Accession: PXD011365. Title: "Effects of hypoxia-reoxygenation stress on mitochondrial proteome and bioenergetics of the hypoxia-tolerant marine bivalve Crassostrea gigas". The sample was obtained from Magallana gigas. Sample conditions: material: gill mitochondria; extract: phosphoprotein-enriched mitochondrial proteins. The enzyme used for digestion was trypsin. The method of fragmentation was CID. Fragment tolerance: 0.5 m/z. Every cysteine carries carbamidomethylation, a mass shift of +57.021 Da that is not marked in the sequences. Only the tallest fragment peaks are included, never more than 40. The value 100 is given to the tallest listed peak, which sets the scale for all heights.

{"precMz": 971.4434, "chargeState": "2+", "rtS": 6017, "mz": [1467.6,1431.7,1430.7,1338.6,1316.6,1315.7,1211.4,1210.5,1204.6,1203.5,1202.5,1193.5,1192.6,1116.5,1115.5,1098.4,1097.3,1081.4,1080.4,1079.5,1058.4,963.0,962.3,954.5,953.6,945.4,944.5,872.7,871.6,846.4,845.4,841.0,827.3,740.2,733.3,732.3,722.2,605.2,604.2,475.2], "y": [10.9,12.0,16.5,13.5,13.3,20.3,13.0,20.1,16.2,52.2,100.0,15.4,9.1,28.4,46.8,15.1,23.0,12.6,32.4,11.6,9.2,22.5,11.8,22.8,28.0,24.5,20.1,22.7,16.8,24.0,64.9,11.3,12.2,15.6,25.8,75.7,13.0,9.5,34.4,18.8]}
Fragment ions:
y3 +NWR: 475.2
y4 +E: 604.2
y5 +Q: 732.3
y6 +I: 845.4
y7 +V: 944.5
y8 +N: 1058.4
y9 +G: 1115.5
y10 +S: 1202.5
y11 +I: 1315.7
y12 +D: 1430.7
y14++ +SY: 841.0
b6: 740.2
b7 +S: 827.3
b10 +GNV: 1097.3
b11 +I: 1210.5
b12 +Q: 1338.6
b13 +E: 1467.6
b6-H2O: 722.2
b10-H2O: 1079.5
b10-NH3: 1080.4
b11-H2O: 1192.6
b11-NH3: 1193.5
p-H2O++: 962.3
y4 iso1: 605.2
y5 iso1: 733.3
y6 iso1: 846.4
b10-NH3 iso1: 1081.4
b10 iso1: 1098.4
y9 iso1: 1116.5
y10 iso1: 1203.5
b11 iso1: 1211.4
y11 iso1: 1316.6
y12 iso1: 1431.7
Peptide: CTSYDISGNVIQENWR
P(correct): 0.99
Molecular formula: C82H124N24O29S; Calculated monoisotopic mass: 1940.8687 Da; Error: +1.8 ppm; Share of listed intensity explained: 84%; Source protein: Uncharacterized protein (A0A8W8JRR8)